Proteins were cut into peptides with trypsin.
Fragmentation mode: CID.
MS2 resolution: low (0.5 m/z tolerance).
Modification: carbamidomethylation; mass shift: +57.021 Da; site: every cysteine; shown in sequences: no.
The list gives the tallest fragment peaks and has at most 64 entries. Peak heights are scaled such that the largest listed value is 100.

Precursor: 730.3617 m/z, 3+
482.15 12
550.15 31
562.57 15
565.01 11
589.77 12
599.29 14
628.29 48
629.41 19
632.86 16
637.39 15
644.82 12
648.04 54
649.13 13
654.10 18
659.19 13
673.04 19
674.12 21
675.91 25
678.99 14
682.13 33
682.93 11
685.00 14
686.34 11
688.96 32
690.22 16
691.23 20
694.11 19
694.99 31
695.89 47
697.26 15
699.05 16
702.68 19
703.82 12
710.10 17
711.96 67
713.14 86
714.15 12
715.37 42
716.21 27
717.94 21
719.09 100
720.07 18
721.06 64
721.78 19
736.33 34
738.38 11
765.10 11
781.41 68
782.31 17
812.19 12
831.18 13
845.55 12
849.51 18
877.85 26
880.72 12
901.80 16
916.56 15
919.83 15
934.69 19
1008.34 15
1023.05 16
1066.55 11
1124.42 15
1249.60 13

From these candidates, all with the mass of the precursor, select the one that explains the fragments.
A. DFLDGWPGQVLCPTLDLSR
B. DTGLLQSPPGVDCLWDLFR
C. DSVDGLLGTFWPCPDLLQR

DTGLLQSPPGVDCLWDLFR, labeled B.

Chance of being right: 99%
Fragment matches: y4 at 550.15, y5 at 736.33, y6 at 849.51, y8 at 1124.42, y13(2+) at 781.41, y14(2+) at 845.55, y15(2+) at 901.80, b6 at 628.29, b7 at 715.37, b16(2+) at 877.85, b17(2+) at 934.69, b5-H2O at 482.15, b7-H2O at 697.26, b6 13C at 629.41